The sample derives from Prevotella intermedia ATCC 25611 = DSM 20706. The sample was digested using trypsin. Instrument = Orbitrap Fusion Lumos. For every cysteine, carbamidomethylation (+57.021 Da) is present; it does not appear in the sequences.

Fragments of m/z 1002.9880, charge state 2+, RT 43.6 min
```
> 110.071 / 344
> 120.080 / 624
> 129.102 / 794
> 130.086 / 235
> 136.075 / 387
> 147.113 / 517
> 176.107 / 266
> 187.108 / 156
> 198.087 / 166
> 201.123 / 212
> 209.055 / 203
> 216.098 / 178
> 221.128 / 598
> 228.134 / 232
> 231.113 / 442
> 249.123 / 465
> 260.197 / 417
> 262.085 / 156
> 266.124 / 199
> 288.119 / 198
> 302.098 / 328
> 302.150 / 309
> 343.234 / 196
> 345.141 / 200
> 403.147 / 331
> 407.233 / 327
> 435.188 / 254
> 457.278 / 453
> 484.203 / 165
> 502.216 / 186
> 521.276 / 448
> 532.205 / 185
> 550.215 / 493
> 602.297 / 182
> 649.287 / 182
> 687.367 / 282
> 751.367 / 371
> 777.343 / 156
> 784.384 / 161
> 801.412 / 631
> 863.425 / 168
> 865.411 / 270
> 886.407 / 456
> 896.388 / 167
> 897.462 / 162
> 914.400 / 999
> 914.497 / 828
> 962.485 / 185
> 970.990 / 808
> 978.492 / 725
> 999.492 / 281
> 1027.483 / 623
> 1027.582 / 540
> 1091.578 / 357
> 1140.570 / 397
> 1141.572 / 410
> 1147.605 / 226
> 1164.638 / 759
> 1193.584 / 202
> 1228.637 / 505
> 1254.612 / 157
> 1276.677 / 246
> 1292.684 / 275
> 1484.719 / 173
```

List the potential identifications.
FTADDVQHILNTENM[+15.9949]LK - 99%

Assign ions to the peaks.
147.11 = y1, 260.20 = y2, 407.23 = y3, 521.28 = y4, 751.37 = y6, 865.41 = y7, 978.49 = y8, 1091.58 = y9, 1228.64 = y10, 249.12 = b2, 435.19 = b4, 550.22 = b5, 649.29 = b6, 777.34 = b7, 914.40 = b8, 1027.48 = b9, 1140.57 = b10, 1254.61 = b11, 129.10 = y1-H2O, 130.09 = y1-NH3, 343.23 = y3-CH4SO, 457.28 = y4-CH4SO, 687.37 = y6-CH4SO, 801.41 = y7-CH4SO, 914.50 = y8-CH4SO, 1027.58 = y9-CH4SO, 1164.64 = y10-CH4SO, 231.11 = b2-H2O, 302.15 = b3-H2O, 532.21 = b5-H2O, 896.39 = b8-H2O, 221.13 = a2, 886.41 = a8, 999.49 = a9, 970.99 = p-CH4SO(2+), 198.09 = NT-H2O internal, 216.10 = NT internal, 228.13 = VQ internal, 262.09 = NM[+15.9949] internal, 266.12 = QH internal, 288.12 = TAD internal, 302.10 = ADD internal, 345.14 = NTE internal, 403.15 = TADD internal, 110.07 = immonium H, 120.08 = immonium F, 1141.57 = b10 M+1